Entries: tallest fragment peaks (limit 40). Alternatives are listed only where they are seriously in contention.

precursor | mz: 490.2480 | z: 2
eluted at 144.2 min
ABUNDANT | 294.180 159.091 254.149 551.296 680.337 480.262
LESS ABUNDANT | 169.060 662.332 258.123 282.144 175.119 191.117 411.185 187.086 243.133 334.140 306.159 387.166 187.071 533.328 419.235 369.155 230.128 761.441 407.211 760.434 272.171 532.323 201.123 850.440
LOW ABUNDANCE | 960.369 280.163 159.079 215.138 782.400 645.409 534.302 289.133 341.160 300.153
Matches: {"EGIEAWFK": "very strong, 99%"}
PTMs: none
Calculated mass: 978.4811 Da
Backbone bonds with an ion: 6 of 7
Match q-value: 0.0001
Protein match: Isoleucine--tRNA ligase (ileS, Q9HVM4)
Protein positions: 506-513
Order taken from the database: F7-K8
Peak assignments:
294.180	y2
159.091	Imm-W
551.296	y4
680.337	y5
480.262	y3
169.060	b2-H2O
662.332	y5-H2O
258.123	int AW
282.144	b3-H2O
411.185	b4-H2O
243.133	int IE
387.166	int EAW
187.071	b2
369.155	int EAW-H2O
230.128	int AW-CO
850.440	y7
215.138	int IE-CO
300.153	b3

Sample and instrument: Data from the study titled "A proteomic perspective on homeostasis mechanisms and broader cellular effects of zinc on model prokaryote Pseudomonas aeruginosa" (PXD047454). Sample origin: Pseudomonas aeruginosa PAO1. The sample: material: cells; medium: M9 minimal medium; time: 16 h (mid-log phase). Enzyme used for proteolysis: trypsin. The experiment used Q Exactive as its mass spectrometer.